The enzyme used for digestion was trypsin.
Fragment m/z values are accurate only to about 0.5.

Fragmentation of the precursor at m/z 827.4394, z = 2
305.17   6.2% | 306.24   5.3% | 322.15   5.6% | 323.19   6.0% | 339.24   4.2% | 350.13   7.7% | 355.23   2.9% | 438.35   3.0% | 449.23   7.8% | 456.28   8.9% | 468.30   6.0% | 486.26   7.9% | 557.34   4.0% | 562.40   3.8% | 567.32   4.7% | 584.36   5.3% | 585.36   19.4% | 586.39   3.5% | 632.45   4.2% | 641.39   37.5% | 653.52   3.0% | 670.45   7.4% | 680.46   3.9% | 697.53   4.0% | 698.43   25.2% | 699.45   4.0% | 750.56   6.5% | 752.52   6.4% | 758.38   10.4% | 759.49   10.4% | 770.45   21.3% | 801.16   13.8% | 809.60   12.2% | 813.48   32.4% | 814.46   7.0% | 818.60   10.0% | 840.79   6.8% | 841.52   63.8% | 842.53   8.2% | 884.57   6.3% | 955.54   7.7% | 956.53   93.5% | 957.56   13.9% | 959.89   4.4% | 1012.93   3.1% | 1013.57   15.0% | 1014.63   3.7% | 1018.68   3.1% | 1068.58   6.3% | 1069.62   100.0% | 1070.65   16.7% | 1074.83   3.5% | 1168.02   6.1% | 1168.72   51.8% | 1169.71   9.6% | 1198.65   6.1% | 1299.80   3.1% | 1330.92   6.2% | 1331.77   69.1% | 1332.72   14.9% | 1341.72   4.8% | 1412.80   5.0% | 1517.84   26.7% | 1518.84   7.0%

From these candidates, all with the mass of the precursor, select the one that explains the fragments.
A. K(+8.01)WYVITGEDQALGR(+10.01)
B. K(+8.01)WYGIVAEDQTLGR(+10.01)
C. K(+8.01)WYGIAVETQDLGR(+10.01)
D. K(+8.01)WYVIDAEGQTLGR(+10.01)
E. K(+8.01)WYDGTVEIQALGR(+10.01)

Best fit: D

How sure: confident, 99%
Explained peaks:
b2-H2O+ 305.17
b2+ 323.19
y3+ 355.23
y4-H2O+ 438.35
y4+ 456.28
b3-H2O+ 468.30
b3+ 486.26
a4+ 557.34
y5+ 584.36
b4+ 585.36
b4+ iso1 586.39
y6+ 641.39
a5+ 670.45
b5-H2O+ 680.46
b5+ 698.43
b5+ iso1 699.45
y7-H2O+ 752.52
y13++ 759.49
y7+ 770.45
b6+ 813.48
b6+ iso1 814.46
prec-H2O++ 818.60
y8+ 841.52
y8+ iso1 842.53
b7+ 884.57
y9+ 956.53
y9+ iso1 957.56
b8+ 1013.57
b8+ iso1 1014.63
y10+ 1069.62
y11+ 1168.72
y11+ iso1 1169.71
b10+ 1198.65
b11+ 1299.80
y12+ 1331.77
y12+ iso1 1332.72
b12+ 1412.80
y13+ 1517.84
y13+ iso1 1518.84